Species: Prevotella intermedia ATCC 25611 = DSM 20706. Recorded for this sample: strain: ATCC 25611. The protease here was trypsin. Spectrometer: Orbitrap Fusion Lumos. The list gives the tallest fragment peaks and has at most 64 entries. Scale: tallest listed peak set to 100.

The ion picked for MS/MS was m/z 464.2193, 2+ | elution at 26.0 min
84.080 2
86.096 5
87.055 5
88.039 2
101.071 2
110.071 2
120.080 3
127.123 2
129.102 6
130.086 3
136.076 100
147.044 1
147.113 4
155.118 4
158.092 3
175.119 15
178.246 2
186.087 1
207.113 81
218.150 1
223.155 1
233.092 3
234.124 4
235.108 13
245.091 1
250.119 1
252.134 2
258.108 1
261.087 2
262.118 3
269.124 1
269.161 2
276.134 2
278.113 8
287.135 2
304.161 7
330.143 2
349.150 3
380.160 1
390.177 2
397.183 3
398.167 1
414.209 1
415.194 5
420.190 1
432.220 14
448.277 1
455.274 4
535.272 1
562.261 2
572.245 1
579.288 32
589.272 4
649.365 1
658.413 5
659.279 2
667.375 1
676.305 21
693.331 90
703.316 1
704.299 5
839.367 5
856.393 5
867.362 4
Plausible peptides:
* AYNFQER [99%]
Formula: C41H58N12O13 | Mass error: -0.6 ppm | Intensity explained: 83% | Bonds covered: 6 of 6 | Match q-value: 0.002 | Observed mass: 926.424 Da | Residues the ladder does not order: none
Ions assigned:
- 136.076: immonium Y
- 693.331: y5
- 207.113: a2
- 579.288: y4
- 676.305: y5-NH3
- 175.119: y1
- 432.220: y3
- 235.108: b2
- 278.113: int YN
- 304.161: y2
- 856.393: y6
- 87.055: immonium N
- 839.367: y6-NH3
- 415.194: y3-NH3
- 234.124: int NF-CO
- 120.080: immonium F
- 349.150: b3
- 262.118: int NF
- 158.092: y1-NH3
- 287.135: y2-NH3
- 390.177: int NFQ
- 276.134: int FQ
- 562.261: y4-NH3
- 101.071: immonium Q
- 420.190: y6-NH3^2+
- 414.209: y3-H2O
- 258.108: int QE
- 250.119: int YN-CO